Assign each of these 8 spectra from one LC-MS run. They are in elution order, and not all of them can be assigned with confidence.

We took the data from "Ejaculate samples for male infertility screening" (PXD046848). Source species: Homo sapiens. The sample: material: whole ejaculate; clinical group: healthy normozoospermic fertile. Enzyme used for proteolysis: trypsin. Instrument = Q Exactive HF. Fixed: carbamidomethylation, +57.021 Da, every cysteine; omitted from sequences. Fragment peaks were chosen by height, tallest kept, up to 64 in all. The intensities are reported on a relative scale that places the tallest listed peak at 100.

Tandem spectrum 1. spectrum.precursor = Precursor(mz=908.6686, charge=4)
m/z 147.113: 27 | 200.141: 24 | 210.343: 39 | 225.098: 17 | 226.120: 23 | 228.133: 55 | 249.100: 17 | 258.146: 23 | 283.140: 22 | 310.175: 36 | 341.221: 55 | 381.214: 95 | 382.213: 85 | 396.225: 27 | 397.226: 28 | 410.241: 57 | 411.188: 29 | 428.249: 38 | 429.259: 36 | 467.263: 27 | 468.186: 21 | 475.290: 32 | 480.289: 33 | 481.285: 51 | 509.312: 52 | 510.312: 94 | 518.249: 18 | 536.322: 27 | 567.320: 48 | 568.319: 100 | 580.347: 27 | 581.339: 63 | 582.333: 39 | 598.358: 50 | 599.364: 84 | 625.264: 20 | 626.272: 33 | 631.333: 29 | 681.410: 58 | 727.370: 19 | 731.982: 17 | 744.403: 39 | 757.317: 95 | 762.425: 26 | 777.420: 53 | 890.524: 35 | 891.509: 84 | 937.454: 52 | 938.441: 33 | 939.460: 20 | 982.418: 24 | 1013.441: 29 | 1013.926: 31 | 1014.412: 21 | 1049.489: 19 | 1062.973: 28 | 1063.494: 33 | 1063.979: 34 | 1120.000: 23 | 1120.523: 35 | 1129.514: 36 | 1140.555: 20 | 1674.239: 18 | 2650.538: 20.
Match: CIHSGAMPQNYQDSLGHEVIVNNQCSTNSLQK via the M+2 peak
Conf.: 0.50
Close rivals: CIHSGAMPQNYQDSLGHEVIVN[+0.9840]NQCSTNSLQK via the M+1 peak (confidence 0.15); CIHSGAMPQNYQDSLGHEVIVNN[+0.9840]QCSTNSLQK via the M+1 peak (confidence 0.10); something unlisted (confidence 0.25)
The 1 Da shift has two readings: isotope or deamidation.
Neutral mass: 3630.645 Da (M+2 peak)
Interpreted peaks (best match): 147.113: y1, 258.146: y2-NH3, 411.188: b3, 475.290: y4, 626.272: b6, 757.317: b7, 777.420: y7, 937.454: y8, 982.418: b9, 1013.441: b18++, 1062.973: b19++

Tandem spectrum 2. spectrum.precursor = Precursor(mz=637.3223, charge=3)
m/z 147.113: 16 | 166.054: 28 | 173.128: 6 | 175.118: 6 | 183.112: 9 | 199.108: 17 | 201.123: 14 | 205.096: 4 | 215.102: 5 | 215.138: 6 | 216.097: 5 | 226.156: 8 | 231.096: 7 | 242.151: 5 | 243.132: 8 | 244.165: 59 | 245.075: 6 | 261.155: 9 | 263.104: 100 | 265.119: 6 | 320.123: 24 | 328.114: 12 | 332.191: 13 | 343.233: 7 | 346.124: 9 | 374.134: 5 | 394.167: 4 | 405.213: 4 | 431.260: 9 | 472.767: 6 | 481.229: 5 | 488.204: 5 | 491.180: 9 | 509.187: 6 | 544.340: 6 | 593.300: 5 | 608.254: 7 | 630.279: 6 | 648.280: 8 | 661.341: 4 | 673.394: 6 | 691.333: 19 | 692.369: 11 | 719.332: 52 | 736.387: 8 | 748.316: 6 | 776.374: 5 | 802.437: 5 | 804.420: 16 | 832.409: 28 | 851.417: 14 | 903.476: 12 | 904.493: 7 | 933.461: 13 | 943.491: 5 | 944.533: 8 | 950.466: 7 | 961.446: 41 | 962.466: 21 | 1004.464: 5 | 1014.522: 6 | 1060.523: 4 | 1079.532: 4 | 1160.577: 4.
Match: GGSQSSYVLQTEELVANK
Conf.: 0.90
Close rivals: none
Modified residues: none
Cleavages seen: 8 of 17
Organism: Homo sapiens
Neutral mass: 1908.945 Da
Peptide ends: one end was not made by the enzyme
Interpreted peaks: 147.113: y1, 261.155: y2, 332.191: y3, 431.260: y4, 544.340: y5, 673.394: y6, 748.316: b8-H2O, 802.437: y7, 903.476: y8, 1014.522: y9-NH3

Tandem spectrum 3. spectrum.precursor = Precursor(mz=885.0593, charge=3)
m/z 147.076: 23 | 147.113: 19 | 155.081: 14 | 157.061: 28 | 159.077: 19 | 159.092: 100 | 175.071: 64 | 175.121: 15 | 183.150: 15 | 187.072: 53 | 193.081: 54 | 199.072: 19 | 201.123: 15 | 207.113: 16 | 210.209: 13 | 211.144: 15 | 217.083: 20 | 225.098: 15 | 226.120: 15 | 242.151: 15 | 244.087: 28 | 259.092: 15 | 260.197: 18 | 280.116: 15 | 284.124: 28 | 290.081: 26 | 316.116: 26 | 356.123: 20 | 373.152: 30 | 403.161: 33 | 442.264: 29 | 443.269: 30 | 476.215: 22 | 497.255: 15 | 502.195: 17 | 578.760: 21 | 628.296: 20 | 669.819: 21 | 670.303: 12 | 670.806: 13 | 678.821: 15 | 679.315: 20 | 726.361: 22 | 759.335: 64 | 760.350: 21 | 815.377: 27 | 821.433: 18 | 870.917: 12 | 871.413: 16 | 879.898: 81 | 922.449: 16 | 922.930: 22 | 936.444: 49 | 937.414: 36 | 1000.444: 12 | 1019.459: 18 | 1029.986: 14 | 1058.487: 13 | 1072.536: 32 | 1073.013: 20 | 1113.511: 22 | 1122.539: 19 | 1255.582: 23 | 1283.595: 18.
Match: KSEMPADPYHVTICEIWGEESSS via the M+1 peak
Conf.: 0.99
Close rivals: none
Modified residues: only the fixed ones
Cleavages seen: 11 of 22
Organism: Homo sapiens
Neutral mass: 2652.156 Da (M+1 peak)
Interpreted peaks: 159.077: int AD-CO, 159.092: immonium W, 175.071: y2-H2O, 187.072: int AD, 193.081: y2, 199.072: int SE-H2O, 201.123: int VT, 217.083: int SE, 259.092: int EE, 280.116: y3, 284.124: int PAD, 290.081: int CE, 316.116: int GEE, 373.152: int WGE, 476.215: b4, 497.255: int PYHV, 502.195: int WGEE, 578.760: b10++, 628.296: b11++, 669.819: b12-H2O++, 670.303: b12-NH3++, 670.806: b12-NH3++ 13C, 678.821: b12++, 726.361: b13-H2O++, 759.335: b7, 815.377: b14++, 879.898: b15++, 936.444: b16++, 1019.459: b9, 1113.511: b19-H2O++, 1255.582: b11

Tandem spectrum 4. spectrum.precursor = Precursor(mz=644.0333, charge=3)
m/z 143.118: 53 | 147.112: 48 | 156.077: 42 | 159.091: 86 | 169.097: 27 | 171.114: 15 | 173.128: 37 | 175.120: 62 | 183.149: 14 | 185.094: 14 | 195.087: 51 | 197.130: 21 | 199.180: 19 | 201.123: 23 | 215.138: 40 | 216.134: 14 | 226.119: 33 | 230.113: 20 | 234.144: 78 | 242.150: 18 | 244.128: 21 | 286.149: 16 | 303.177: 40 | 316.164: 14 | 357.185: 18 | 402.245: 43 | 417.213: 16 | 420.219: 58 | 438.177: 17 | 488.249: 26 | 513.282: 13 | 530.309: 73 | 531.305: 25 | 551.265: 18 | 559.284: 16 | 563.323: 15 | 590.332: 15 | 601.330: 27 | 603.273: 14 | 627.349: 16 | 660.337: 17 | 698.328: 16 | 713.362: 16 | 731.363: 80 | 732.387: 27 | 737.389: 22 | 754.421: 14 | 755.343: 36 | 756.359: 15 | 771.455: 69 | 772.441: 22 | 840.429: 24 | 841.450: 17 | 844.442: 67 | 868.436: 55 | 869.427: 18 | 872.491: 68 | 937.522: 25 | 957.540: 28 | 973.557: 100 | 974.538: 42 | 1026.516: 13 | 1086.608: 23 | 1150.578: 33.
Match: KDPAFTALLTTQLQVQR
Conf.: 0.99
Close rivals: none
Modified residues: none
Cleavages seen: 13 of 16
Organism: Homo sapiens
Neutral mass: 1929.078 Da
Peptide ends: one end was not made by the enzyme
Interpreted peaks: 169.097: int PA, 175.120: y1, 197.130: int LT-H2O, 215.138: int LT, 216.134: a2, 226.119: b2-H2O, 230.113: int TQ, 242.150: int QL, 244.128: b2, 286.149: y2-NH3, 303.177: y2, 316.164: int PAF, 357.185: b7-H2O++, 402.245: y3, 417.213: int PAFT, 488.249: int PAFTA, 513.282: y4-NH3, 530.309: y4, 559.284: b5, 601.330: y16+++, 660.337: b6, 713.362: b7-H2O, 731.363: b7, 754.421: y6-NH3, 771.455: y6, 844.442: b8, 872.491: y7, 957.540: b9, 973.557: y8, 1086.608: y9

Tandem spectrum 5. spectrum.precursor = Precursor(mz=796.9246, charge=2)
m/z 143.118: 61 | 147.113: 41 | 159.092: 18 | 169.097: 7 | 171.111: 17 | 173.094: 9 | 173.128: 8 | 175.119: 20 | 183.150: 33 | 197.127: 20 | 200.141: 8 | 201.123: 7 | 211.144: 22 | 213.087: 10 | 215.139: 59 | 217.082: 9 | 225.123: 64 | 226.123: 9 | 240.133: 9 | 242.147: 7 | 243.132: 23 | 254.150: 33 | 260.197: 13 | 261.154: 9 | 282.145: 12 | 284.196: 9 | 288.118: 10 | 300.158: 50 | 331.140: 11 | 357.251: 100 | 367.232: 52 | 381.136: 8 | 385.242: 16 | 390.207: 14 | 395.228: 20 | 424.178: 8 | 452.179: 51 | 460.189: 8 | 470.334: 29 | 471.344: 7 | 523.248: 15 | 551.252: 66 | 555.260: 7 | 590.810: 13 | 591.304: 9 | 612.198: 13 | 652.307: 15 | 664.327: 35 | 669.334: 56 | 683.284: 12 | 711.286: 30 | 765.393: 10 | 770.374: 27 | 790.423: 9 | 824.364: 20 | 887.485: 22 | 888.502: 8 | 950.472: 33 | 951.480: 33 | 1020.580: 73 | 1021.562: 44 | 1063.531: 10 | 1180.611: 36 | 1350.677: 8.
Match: ELGICPD[-18.0106]DAAVIPIK
Conf.: 0.45
Close rivals: ELGICPDD[-18.0106]AAVIPIK (confidence 0.45); something unlisted (confidence 0.10)
Too few site-determining ions to place the modification firmly.
Organism: Homo sapiens
Neutral mass: 1591.835 Da
Interpreted peaks (best match): 147.113: y1, 215.139: a2, 225.123: b2-H2O, 243.132: b2, 260.197: y2, 282.145: b3-H2O, 284.196: int LGI, 300.158: b3, 357.251: y3, 395.228: b4-H2O, 452.179: int PD[-18.0106]DAA, 470.334: y4, 551.252: int PD[-18.0106]DAAV, 555.260: b5-H2O, 590.810: y11++, 652.307: b6-H2O, 1020.580: y10, 1180.611: y11

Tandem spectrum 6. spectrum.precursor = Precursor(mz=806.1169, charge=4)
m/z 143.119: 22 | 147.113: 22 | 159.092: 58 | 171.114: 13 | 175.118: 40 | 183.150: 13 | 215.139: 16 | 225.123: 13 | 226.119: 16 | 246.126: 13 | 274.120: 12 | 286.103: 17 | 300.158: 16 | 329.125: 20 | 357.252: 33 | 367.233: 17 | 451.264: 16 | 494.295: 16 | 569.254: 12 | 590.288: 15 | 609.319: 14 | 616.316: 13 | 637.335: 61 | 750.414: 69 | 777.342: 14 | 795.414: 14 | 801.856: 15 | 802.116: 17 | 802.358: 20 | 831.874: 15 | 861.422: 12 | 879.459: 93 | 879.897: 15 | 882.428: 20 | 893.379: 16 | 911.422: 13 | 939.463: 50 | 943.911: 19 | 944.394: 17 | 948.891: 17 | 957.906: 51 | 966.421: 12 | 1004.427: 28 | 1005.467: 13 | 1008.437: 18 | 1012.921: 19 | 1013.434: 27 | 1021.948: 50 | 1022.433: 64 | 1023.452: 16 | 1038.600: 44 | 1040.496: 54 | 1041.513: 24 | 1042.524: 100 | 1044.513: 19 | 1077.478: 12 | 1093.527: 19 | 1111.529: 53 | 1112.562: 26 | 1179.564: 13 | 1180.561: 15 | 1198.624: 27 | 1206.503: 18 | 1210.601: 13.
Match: ESSWPQGFGQLTQLGM[+15.9949]EQHYELGEYIR, carrying a sodium ion in place of a proton (+21.982 Da) at an undetermined site
Conf.: 0.40
Close rivals: something unlisted (confidence 0.60)
Neutral mass: 3220.438 Da
Interpreted peaks: 159.092: immonium W, 175.118: y1, 286.103: b3-H2O, 300.158: int ELG, 451.264: y3, 590.288: y9++, 637.335: y5, 750.414: y6, 801.856: parent-NH3++++, 831.874: y13++, 879.459: y7, 879.897: y14-NH3++, 911.422: y23+++, 943.911: y15-NH3++, 1042.524: y8, 1179.564: y9, 1180.561: y9 13C

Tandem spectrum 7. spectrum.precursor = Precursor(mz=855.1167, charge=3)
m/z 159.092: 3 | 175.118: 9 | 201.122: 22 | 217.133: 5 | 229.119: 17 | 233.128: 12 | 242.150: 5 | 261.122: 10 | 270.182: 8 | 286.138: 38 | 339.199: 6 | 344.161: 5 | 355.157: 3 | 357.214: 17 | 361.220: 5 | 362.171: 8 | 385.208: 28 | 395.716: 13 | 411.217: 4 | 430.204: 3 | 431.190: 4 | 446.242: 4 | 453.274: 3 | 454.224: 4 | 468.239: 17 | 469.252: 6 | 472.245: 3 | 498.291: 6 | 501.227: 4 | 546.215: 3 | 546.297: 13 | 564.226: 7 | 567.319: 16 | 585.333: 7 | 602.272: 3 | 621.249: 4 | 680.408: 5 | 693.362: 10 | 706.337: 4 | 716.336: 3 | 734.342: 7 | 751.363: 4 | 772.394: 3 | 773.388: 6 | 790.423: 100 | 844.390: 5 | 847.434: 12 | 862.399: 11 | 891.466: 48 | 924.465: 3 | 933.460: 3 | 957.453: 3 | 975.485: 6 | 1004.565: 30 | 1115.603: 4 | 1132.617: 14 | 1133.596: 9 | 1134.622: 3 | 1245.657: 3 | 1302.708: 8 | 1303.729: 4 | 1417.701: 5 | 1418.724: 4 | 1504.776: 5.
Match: DIGVISLPYTSN[+0.9840]GLQITPFGQSVR
Conf.: 0.95
Close rivals: none
Modified residues: deamidation on N12
Cleavages seen: 16 of 23
Organism: Homo sapiens
Neutral mass: 2562.328 Da
Interpreted peaks: 175.118: y1, 201.122: a2, 229.119: b2, 233.128: int PY-CO, 242.150: int LQ, 261.122: int PY, 270.182: int IGV, 286.138: b3, 344.161: int PYT-H2O, 357.214: a4, 361.220: y3, 362.171: int PYT, 385.208: b4, 395.716: y7++, 446.242: y8++, 472.245: y4-NH3, 498.291: b5, 546.297: y5, 564.226: int PYTSN[+0.9840], 567.319: b6-H2O, 585.333: b6, 621.249: int PYTSN[+0.9840]G, 680.408: b7-H2O, 693.362: y6, 773.388: y7-NH3, 790.423: y7, 891.466: y8, 924.465: y17-H2O++, 933.460: y17++, 1004.565: y9, 1115.603: y10-NH3, 1132.617: y10, 1302.708: y12, 1504.776: y14

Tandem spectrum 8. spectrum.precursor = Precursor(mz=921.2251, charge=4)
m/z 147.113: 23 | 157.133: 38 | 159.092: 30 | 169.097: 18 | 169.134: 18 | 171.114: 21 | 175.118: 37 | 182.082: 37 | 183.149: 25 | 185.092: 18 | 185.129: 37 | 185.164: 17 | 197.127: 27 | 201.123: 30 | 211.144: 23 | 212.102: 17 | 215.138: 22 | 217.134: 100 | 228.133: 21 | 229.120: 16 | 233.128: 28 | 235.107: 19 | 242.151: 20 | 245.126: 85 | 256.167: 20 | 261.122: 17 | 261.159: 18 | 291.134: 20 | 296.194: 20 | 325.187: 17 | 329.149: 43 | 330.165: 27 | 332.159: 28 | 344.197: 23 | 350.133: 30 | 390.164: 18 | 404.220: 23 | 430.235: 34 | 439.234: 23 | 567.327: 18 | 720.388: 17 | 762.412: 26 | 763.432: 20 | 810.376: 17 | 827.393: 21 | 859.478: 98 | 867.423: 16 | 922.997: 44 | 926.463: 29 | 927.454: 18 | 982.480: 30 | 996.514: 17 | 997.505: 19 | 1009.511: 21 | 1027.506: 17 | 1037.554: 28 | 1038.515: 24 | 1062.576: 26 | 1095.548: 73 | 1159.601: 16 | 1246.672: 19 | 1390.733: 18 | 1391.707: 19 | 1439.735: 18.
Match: AIAANEADAVTLDAGLVYDAYLAPNNLKPVVAEFY
Conf.: 0.60
Close rivals: something unlisted (confidence 0.40)
Neutral mass: 3680.871 Da
Interpreted peaks: 157.133: a2, 182.082: y1, 185.129: b2, 256.167: b3, 329.149: y2, 827.393: b9, 926.463: b10, 1027.506: b11, 1390.733: y12